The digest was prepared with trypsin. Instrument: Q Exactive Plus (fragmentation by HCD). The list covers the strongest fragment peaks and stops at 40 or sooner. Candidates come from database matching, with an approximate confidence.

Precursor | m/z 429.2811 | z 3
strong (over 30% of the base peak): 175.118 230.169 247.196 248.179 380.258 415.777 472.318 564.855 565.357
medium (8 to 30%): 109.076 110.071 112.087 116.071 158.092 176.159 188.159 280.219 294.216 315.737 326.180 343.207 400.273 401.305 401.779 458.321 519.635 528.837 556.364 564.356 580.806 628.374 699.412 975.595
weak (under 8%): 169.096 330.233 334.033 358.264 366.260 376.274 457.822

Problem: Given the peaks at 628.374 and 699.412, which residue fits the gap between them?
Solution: Peak-to-peak difference 71.038; matches alanine (A), residue mass 71.037.

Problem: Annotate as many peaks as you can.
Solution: 112.087: R-NH3 immonium; 158.092: y1-NH3; 175.118: y1; 230.169: whole tag; 294.216: b1++; 326.180: y3-NH3; 343.207: y3; 380.258: b3++; 415.777: b4++; 472.318: b5++; 556.364: b7++; 628.374: y6; 699.412: y7

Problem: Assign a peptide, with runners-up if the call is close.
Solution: (tmt)-K(tmt)ATALPAR [0.99]